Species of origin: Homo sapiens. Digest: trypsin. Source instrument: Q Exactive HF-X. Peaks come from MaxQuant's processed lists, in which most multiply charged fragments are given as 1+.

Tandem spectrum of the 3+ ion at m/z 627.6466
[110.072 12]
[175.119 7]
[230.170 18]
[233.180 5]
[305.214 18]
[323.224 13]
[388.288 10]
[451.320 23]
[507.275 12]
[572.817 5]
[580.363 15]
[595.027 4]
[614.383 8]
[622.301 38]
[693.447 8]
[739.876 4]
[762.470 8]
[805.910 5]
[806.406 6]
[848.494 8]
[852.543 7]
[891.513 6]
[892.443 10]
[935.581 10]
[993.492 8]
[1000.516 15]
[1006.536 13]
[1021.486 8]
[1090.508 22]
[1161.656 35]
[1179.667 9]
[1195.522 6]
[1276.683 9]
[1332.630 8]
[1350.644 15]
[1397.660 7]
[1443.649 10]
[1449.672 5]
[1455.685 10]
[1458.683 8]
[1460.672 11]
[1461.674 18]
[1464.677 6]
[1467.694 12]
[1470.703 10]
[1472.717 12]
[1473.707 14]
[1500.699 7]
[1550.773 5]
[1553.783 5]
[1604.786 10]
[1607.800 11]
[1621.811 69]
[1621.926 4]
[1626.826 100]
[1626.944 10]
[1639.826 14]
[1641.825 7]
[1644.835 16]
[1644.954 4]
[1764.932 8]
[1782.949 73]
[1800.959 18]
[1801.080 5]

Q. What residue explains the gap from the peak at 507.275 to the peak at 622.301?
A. The interval measures 115.026 and matches aspartate (D), residue mass 115.027.

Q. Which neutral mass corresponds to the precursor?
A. Neutral mass: 1879.918 Da; formula: (m/z − 1.00728) × 3.

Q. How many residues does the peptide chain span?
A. 10 residues long.

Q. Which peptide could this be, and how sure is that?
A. {"[TMTpro]-SDDNRES[Phospho]LEK[TMTpro]": "99%"}

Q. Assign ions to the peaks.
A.
m/z 305.21: cleaved tag
m/z 451.32: y1
m/z 507.28: b2
m/z 580.36: y2
m/z 622.30: b3
m/z 693.45: y3
m/z 762.47: y4-H3PO4
m/z 891.51: y5-H3PO4
m/z 892.44: b5
m/z 993.49: a6
m/z 1021.49: b6
m/z 1090.51: b7-H3PO4
m/z 1161.66: y7-H3PO4
m/z 1276.68: y8-H3PO4
m/z 1332.63: b9-H3PO4

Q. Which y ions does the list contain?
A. y1, y2 and y3.